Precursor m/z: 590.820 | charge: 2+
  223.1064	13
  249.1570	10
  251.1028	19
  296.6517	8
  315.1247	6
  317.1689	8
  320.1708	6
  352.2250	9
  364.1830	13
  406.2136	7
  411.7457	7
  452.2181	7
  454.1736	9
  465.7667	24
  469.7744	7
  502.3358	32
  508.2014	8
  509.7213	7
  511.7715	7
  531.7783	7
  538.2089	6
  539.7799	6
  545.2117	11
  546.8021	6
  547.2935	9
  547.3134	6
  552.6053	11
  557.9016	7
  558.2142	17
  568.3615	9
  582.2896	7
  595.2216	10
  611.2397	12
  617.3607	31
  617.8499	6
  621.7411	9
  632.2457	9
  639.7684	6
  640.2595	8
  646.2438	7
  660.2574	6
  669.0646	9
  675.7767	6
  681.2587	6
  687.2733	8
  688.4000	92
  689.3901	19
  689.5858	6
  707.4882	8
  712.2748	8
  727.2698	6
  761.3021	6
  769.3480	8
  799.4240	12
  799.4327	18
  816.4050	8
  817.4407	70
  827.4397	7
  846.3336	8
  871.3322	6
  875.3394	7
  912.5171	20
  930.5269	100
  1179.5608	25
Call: SYLQ(deam)ADGAVKK, probability 99%
PTMs: deamidation on Q4
Share of listed intensity explained: 50%
Source protein: Chaperone protein HtpG (htpG, A0A3M7TIL3)
Position in protein: 340-350
Peak assignments:
  223.1064 a2+
  251.1028 b2+
  364.1830 b3+
  465.7667 y9++
  502.3358 y5+
  547.2935 y10++
  617.3607 y6+
  688.4000 y7+
  799.4327 y8-H2O+
  817.4407 y8+
  912.5171 y9-H2O+
  930.5269 y9+

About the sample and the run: Derived from Chryseobacterium nematophagum. Recorded for this sample: material: culture supernatant (secreted proteins); genotype: wild type; time: overnight culture; extract: TCA precipitation. Digestion enzyme: trypsin. These spectra were measured on timsTOF HT.